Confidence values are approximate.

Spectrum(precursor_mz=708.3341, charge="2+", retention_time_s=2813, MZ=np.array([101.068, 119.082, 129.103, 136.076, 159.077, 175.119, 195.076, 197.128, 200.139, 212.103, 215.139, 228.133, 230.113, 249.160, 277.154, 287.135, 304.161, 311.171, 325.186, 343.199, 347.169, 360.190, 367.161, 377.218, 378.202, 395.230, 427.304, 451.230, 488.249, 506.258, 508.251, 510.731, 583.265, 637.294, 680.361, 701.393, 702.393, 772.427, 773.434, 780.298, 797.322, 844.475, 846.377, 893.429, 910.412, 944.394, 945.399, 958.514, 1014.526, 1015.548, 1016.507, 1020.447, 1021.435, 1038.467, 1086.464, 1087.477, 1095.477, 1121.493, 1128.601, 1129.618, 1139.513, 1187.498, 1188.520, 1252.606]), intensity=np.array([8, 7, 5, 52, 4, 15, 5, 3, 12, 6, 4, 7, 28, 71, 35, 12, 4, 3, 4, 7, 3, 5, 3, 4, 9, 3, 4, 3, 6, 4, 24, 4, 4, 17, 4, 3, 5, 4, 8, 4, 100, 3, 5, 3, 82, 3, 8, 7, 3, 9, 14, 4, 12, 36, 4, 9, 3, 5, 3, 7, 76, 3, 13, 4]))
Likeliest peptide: YLTQIC[Carbamidomethyl]EGFER (0.99)
Modifications: carbamidomethylation on C6 | Elemental formula: C62H94N16O20S | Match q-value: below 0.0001
Fragment ions:
136.076 imm. Y
175.119 y1
197.128 internal LT-H2O
212.103 internal TQ-H2O
215.139 internal LT
230.113 internal TQ
249.160 a2
277.154 b2
287.135 y2-NH3
304.161 y2
325.186 internal LTQ-H2O
343.199 internal LTQ
360.190 b3-H2O
378.202 b3
451.230 y3
488.249 b4-H2O
506.258 b4
508.251 y4
510.731 y8-H2O 2+
637.294 y5
780.298 y6-NH3
797.322 y6
910.412 y7
1020.447 y8-H2O
1021.435 y8-NH3
1038.467 y8
1095.477 b9-NH3
1139.513 y9
1252.606 y10

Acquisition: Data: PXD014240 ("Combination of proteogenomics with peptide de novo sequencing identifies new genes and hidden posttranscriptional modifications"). Sample origin: Sordaria macrospora. Recorded for this sample: strain: R19027 (wild type); genotype: wild type; genome: PRJNA391581; material: mycelium; time: 7 days; medium: BMM liquid medium; method: trypsin digestion, pH 8. Proteolytic enzyme: trypsin.